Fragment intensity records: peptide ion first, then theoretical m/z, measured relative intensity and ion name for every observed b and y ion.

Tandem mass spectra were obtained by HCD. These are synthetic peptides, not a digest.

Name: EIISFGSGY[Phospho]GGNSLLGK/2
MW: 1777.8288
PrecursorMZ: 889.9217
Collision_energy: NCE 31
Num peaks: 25
147.113 8 y(1)
204.134 41 y(2)
243.134 92 b(2)
317.218 28 y(3)
356.218 16 b(3)
430.302 10 y(4)
443.250 12 b(4)
517.334 12 y(5)
523.239 5 y(10)(2+)
566.755 8 y(11)(2+)
595.266 10 y(12)(2+)
631.377 6 y(6)
647.340 1 b(6)
668.800 17 y(13)(2+)
688.399 9 y(7)
712.316 7 y(14)(2+)
745.420 36 y(8)
768.858 4 y(15)(2+)
988.450 17 y(9)
1045.471 46 y(10)
1132.503 35 y(11)
1189.525 100 y(12)
1336.593 33 y(13)
1423.625 48 y(14)
1536.709 5 y(15)

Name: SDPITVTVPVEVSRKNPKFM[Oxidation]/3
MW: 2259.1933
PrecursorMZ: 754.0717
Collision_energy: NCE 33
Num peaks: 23
166.053 56 y(1)
203.066 6 b(2)
300.119 31 b(3)
313.122 11 y(2)
413.203 6 b(4)
514.251 6 b(5)
538.269 19 y(4)
561.808 4 y(9)(2+)
613.319 2 b(6)
626.329 3 y(10)(2+)
652.312 3 y(5)
724.390 100 y(12)(2+)
773.924 17 y(13)(2+)
824.448 48 y(14)(2+)
873.982 33 y(15)(2+)
910.499 8 b(17)(2+)
924.506 65 y(16)(2+)
981.048 8 y(17)(2+)
1023.540 3 y(8)
1029.574 2 y(18)(2+)
1122.609 4 y(9)
1251.651 3 y(10)
1447.773 25 y(12)

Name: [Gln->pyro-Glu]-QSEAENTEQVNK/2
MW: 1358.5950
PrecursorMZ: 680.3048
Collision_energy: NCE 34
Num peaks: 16
147.113 20 y(1)
199.071 22 b(2)
261.156 72 y(2)
328.114 100 b(3)
360.224 36 y(3)
399.151 47 b(4)
488.283 23 y(4)
528.194 9 b(5)
617.325 20 y(5)
642.237 1 b(6)
718.373 26 y(6)
743.284 9 b(7)
832.416 43 y(7)
872.327 1 b(8)
961.458 19 y(8)
1032.496 6 y(9)